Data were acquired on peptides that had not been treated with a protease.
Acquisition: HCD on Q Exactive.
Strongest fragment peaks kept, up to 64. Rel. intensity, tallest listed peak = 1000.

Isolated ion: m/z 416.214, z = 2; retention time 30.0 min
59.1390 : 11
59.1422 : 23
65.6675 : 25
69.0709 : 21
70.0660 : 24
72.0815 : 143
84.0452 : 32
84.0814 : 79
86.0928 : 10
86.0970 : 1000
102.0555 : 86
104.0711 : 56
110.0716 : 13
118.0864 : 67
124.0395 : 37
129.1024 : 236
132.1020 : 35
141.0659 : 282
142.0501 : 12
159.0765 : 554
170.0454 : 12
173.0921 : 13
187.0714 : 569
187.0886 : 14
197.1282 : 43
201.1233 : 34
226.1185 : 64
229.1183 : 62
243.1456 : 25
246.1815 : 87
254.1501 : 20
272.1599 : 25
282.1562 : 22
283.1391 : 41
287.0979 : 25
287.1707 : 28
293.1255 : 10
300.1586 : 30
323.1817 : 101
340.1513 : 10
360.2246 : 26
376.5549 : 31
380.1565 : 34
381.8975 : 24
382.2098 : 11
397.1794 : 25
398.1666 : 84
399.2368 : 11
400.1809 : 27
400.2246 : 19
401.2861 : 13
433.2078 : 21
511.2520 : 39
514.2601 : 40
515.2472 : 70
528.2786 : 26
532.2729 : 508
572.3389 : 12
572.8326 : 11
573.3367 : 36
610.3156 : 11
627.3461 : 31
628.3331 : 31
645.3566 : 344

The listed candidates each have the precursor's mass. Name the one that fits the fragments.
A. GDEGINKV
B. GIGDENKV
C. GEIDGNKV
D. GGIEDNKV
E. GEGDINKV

C, peptide GEIDGNKV. Matched b and y fragment ions: 3 for A, 3 for B, 8 for C, 3 for D and 6 for E.

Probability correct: 0.95
Identified fragments:
118.0864: y1+
246.1815: y2+
360.2246: y3+
532.2729: y5+
645.3566: y6+
323.1817: y6++
187.0714: b2+
300.1586: b3+
399.2368: y4-H2O+
514.2601: y5-H2O+
515.2472: y5-NH3+
627.3461: y6-H2O+
628.3331: y6-NH3+
159.0765: a2+
272.1599: a3+
201.1233: internal-ID-CO
229.1183: internal-ID
243.1456: internal-NK
287.0979: internal-DGN
400.1809: internal-IDGN
72.0815: Imm-V
84.0452: Imm-E-H2O
84.0814: Imm-K-NH3
86.0970: Imm-L/I
102.0555: Imm-E